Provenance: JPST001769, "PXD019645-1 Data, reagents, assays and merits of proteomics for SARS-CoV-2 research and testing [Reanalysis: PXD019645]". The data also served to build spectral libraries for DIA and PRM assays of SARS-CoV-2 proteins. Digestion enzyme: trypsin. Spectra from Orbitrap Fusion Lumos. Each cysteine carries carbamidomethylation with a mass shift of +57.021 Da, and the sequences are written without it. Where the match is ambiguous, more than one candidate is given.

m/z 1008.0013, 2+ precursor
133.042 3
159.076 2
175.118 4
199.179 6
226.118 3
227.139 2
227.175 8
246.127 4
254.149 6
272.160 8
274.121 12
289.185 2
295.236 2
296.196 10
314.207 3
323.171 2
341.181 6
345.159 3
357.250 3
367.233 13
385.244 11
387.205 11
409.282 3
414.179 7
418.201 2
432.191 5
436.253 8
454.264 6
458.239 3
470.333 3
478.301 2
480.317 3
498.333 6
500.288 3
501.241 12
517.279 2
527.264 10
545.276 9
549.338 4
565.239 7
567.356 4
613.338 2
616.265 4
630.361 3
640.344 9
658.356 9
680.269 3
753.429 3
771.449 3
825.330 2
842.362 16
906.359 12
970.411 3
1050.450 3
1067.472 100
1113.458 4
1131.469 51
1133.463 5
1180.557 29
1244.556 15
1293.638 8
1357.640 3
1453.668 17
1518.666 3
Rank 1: LLSALCILPQPEDM(+15.99)NER, confident
Modified residues: oxidation on M14
Monoisotopic mass: 2013.9863 Da
Explained intensity: 82%
Cleavages seen: 12 of 16
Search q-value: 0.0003
Labelled peaks: 175.118 [y(1)+], 418.201 [y(3)+], 565.239 [y(4)+], 680.269 [y(5)+], 906.359 [y(7)+], 1131.469 [y(9)+], 1244.556 [y(10)+], 1357.640 [y(11)+], 227.175 [b(2)+], 314.207 [b(3)+], 385.244 [b(4)+], 498.333 [b(5)+], 658.356 [b(6)+], 771.449 [b(7)+], 501.241 [y(4)-CH4SO+], 616.265 [y(5)-CH4SO+], 842.362 [y(7)-CH4SO+], 1067.472 [y(9)-CH4SO+], 1113.458 [y(9)-H2O+], 1180.557 [y(10)-CH4SO+], 1293.638 [y(11)-CH4SO+], 1453.668 [y(12)-CH4SO+], 296.196 [b(3)-H2O+], 367.233 [b(4)-H2O+], 480.317 [b(5)-H2O+], 640.344 [b(6)-H2O+], 753.429 [b(7)-H2O+], 199.179 [a(2)+], 357.250 [a(4)+], 470.333 [a(5)+], 630.361 [a(6)+], 254.149 [internal-LSA-H2O], 272.160 [internal-LSA], 323.171 [internal-PQP], 345.159 [internal-ALC], 387.205 [internal-LCI], 432.191 [internal-SALC], 436.253 [internal-LPQP], 458.239 [internal-ALCI], 500.288 [internal-LCIL], 133.042 [C(cam) immonium]